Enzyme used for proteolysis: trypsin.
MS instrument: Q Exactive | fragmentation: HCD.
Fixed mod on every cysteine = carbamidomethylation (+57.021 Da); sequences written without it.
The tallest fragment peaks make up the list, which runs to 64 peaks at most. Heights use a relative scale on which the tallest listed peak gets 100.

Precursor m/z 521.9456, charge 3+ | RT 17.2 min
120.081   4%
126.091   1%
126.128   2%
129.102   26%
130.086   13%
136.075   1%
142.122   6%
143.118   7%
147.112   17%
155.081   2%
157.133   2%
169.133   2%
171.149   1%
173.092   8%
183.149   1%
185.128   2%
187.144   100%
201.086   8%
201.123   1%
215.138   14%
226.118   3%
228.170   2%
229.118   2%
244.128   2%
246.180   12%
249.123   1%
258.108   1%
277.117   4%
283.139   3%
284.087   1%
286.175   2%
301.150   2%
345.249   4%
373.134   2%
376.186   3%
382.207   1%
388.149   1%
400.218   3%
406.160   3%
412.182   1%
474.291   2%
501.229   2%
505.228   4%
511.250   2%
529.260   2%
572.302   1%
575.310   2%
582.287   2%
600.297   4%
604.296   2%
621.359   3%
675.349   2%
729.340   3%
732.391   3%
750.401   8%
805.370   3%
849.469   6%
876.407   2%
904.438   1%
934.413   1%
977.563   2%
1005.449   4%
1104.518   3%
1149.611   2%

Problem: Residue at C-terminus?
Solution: K, that is, lysine.

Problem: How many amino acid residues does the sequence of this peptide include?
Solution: 14 residues in total.

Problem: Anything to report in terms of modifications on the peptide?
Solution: No, there is none to report.

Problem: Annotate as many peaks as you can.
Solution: 147.11 [y1 +K]; 246.18 [y2 +V]; 345.25 [y3 +V]; 474.29 [y4 +E]; 621.36 [y5 +F]; 750.40 [y6 +E]; 849.47 [y7 +V]; 977.56 [y8 +K]; 1149.61 [y10 +GD]; 575.31 [y10²⁺]; 675.35 [y12²⁺ +AE]; 215.14 [b2 +TL]; 286.18 [b3 +A]; 129.10 [y1-H2O]; 130.09 [y1-NH3]; 228.17 [y2-H2O]; 732.39 [y6-H2O]; 187.14 [a2]; 157.13 [internal LA-CO]; 173.09 [internal AE-CO]; 185.13 [internal LA]; 201.09 [internal AE]; 201.12 [internal VE-CO]; 229.12 [internal VE]; 244.13 [internal DK]; 249.12 [internal EF-CO]; 258.11 [internal AEG]; 277.12 [internal EF]; 301.15 [internal GDK]; 373.13 [internal AEGD]; 376.19 [internal VEF]; 388.15 [internal EFE-H2O]; 400.22 [internal GDKV]; 406.16 [internal EFE]; 505.23 [internal VEFE]; 120.08 [Imm-F]

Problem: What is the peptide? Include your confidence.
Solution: TLAEGDKVEFEVVK
Match probability: 99%
Close rivals: none in contention

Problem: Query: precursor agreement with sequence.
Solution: Referenced to the computed m/z of 521.9470, the error is -2.7 ppm.